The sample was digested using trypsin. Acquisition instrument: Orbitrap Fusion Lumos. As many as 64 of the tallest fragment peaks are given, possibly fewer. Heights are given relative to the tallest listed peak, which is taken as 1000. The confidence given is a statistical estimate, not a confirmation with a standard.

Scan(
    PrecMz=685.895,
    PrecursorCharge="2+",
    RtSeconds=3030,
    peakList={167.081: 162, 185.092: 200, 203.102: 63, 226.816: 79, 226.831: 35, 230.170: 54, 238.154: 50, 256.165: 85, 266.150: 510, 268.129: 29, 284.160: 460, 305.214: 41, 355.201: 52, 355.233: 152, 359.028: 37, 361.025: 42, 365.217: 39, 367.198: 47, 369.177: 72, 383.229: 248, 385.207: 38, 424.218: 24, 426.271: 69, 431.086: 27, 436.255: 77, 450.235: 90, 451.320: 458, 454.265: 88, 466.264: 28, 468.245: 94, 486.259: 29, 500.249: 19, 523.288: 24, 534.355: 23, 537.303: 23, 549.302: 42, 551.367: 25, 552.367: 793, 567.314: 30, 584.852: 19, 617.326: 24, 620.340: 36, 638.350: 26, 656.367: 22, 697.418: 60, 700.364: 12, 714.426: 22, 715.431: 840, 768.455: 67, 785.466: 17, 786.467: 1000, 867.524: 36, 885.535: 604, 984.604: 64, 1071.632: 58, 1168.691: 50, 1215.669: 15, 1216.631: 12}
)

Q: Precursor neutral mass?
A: Using (m/z − 1.00728) × 2, the mass is 1369.775 Da.

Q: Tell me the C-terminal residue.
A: Residue: lysine (K).

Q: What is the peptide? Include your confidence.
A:
1. TTPSVVAYTK(+304.21) | high

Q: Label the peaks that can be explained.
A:
m/z 185.092: b2-18
m/z 203.102: b2
m/z 266.150: int. PSV-18
m/z 284.160: int. PSV
m/z 305.214: cleaved tag
m/z 369.177: b4-18
m/z 383.229: int. PSVV
m/z 385.207: int. TPSV
m/z 451.320: y1
m/z 454.265: int. PSVVA
m/z 468.245: b5-18
m/z 486.259: b5
m/z 534.355: y2-18
m/z 552.367: y2
m/z 567.314: b6-18
m/z 584.852: y8^2+
m/z 617.326: int. PSVVAY
m/z 638.350: b7-18
m/z 656.367: b7
m/z 697.418: y3-18
m/z 715.431: y3
m/z 768.455: y4-18
m/z 786.467: y4
m/z 867.524: y5-18
m/z 885.535: y5
m/z 984.604: y6
m/z 1071.632: y7
m/z 1168.691: y8

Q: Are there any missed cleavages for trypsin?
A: None present.

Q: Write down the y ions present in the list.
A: y1, y2, y3, y4, y5, y6, y7 and y8.

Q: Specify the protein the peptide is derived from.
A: Chaperone protein DnaK (dnaK, Q6MNF8), residues 35 to 44.

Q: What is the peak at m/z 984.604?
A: Ion y6 is the peak at m/z 984.604: the last 6 residues (VVAYTK), charge 1+.